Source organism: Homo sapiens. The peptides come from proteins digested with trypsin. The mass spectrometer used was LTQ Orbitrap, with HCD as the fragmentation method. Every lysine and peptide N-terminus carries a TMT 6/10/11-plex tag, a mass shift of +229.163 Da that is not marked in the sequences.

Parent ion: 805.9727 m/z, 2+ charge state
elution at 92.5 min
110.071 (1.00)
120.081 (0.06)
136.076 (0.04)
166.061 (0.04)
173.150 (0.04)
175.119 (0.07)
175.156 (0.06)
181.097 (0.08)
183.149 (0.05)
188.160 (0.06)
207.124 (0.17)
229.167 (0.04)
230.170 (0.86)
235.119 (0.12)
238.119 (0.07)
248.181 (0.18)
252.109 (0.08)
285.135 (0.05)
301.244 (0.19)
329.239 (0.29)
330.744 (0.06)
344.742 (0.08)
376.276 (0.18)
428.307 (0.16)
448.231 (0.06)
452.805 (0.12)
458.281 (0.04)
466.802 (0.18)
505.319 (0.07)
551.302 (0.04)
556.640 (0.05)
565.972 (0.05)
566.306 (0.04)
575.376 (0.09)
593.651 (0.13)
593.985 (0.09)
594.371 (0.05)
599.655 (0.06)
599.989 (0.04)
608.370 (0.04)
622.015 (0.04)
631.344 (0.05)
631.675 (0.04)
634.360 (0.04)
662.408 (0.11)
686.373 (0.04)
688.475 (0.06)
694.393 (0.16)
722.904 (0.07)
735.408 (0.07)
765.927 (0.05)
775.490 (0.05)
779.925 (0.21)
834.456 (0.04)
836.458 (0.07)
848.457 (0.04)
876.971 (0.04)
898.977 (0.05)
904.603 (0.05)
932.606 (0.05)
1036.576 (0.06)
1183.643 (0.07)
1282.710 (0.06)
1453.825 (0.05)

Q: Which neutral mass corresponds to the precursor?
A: Take the m/z, subtract 1.00728, multiply what remains by 2, and you get 1609.931 Da.

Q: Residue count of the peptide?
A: 10 residues in total.

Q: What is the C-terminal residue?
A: Lysine [K].

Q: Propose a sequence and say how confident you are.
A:
- VVFSLTTEEK [firm, 99%]

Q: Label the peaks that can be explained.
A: 120.081: F immonium, 230.170: whole tag, 301.244: a1, 329.239: b1, 376.276: y1, 428.307: b2, 505.319: y2, 575.376: b3, 634.360: y3, 662.408: b4, 735.408: y4, 775.490: b5, 836.458: y5, 1036.576: y7, 1183.643: y8, 1282.710: y9

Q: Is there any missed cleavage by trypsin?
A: No missed sites.

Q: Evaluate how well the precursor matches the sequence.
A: The calculated value is m/z 805.9739, and the resulting error is -1.5 ppm.